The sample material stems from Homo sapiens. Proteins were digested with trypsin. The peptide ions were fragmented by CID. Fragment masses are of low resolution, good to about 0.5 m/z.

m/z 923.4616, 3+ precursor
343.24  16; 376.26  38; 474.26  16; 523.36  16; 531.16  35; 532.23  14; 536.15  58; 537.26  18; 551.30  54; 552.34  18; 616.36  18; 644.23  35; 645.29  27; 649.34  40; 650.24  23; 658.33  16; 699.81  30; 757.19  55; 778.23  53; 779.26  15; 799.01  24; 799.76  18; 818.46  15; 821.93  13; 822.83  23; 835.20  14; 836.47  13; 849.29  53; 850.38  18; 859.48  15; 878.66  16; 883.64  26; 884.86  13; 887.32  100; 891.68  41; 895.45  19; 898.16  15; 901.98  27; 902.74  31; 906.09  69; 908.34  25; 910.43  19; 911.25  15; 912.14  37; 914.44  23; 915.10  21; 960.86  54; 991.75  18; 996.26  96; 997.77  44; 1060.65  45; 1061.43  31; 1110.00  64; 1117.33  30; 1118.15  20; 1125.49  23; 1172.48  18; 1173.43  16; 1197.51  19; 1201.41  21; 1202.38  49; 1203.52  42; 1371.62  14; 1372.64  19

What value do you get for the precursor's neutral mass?
By the relation M = (m/z − 1.00728) × 3, M is 2767.363 Da.

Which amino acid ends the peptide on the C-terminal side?
Lysine, i.e. K.

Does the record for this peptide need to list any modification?
Reportable modification: yes; a TMT 6/10/11-plex tag on the N-terminus, carbamidomethylation on C6, carbamidomethylation on C19 and a TMT 6/10/11-plex tag on K20.

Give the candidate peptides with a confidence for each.
1. (+229.16)-AIHPGC(+57.02)GFLSENMEFAELC(+57.02)K(+229.16) 0.99

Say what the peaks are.
y(1) 376.26
a(3) 523.36
y(2) 536.15
y(2) iso1 537.26
b(3) 551.30
b(3) iso1 552.34
y(3) 649.34
b(11)²⁺ 699.81
b(12)²⁺ 757.19
y(4) 778.23
y(4) iso1 779.26
b(13)²⁺ 822.83
y(5) 849.29
b(14)²⁺ 887.32
b(15)²⁺ 960.86
y(6) 996.26
b(17)²⁺ 1060.65
y(17)²⁺ 1110.00
b(18)²⁺ 1117.33
y(7) 1125.49
b(19)²⁺ 1197.51

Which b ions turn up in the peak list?
b3, b11, b12, b13, b14, b15, b17, b18 and b19.

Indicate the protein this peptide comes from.
Methylcrotonoyl-CoA carboxylase subunit alpha, mitochondrial (MCCC1, Q96RQ3), residues 124 to 143.

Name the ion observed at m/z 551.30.
m/z 551.30 is identified as b(3), representing the first 3 residues (AIH), charge 1+.

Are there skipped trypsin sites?
The peptide contains none.